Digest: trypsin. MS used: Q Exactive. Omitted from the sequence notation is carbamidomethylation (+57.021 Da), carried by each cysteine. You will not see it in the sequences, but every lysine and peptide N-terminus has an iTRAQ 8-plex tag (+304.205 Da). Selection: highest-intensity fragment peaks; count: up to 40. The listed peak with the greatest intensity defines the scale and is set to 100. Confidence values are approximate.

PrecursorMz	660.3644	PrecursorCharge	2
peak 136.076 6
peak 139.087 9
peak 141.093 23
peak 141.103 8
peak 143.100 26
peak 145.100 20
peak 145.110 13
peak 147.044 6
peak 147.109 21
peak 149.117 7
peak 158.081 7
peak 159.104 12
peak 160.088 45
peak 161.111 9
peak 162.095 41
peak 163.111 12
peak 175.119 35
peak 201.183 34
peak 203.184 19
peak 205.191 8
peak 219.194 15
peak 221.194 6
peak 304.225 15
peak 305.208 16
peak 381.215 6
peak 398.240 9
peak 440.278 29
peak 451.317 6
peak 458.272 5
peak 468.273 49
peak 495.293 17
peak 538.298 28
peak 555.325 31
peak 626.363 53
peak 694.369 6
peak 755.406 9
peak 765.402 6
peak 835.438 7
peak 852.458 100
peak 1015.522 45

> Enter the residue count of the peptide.
Its length is 9 residues.

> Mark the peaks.
136.08 (imm. Y), 175.12 (y1), 381.22 (int PPSV), 440.28 (a1), 458.27 (y4), 468.27 (b1), 538.30 (y5-NH3), 555.33 (y5), 626.36 (y6), 694.37 (b3), 755.41 (y7), 765.40 (b4), 835.44 (y8-NH3), 852.46 (y8)

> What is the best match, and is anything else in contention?
YPEAPPSVR
Probability correct: 0.99

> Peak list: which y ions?
y1, y4, y5, y6, y7 and y8.